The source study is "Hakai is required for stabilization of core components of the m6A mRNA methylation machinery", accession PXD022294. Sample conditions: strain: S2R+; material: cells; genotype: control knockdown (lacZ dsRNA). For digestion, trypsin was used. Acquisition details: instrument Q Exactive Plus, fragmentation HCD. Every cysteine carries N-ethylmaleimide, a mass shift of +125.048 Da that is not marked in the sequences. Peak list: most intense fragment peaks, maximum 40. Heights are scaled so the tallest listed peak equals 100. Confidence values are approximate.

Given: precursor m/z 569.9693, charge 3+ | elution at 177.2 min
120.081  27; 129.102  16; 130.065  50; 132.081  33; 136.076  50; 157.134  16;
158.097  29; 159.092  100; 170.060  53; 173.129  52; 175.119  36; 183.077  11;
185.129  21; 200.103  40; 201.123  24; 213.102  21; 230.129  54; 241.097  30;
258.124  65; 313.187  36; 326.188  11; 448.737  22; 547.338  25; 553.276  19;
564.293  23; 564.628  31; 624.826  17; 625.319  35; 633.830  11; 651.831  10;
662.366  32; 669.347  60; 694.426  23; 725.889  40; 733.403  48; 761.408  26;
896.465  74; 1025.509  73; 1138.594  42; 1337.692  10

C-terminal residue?
Arginine (R).

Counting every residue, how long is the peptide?
Its length is 14 residues.

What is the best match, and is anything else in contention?
WAIAQIEYADMLKR
Estimated probability: 99%
Could also be: n/a

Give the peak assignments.
175.119 y1; 547.338 y4; 662.366 y5; 733.403 y6; 896.465 y7; 448.737 y7^2+; 1025.509 y8; 1138.594 y9; 633.830 y10^2+; 1337.692 y11; 669.347 y11^2+; 725.889 y12^2+; 761.408 y13^2+; 258.124 b2; 624.826 y10-H2O^2+; 625.319 y10-NH3^2+; 553.276 b5-NH3; 230.129 a2; 564.293 prec-NH3^3+; 157.134 AI-CO internal; 185.129 AI internal; 200.103 AQ internal; 313.187 IAQ internal; 136.076 immonium Y; 159.092 immonium W; 564.628 prec-NH3^3+ iso1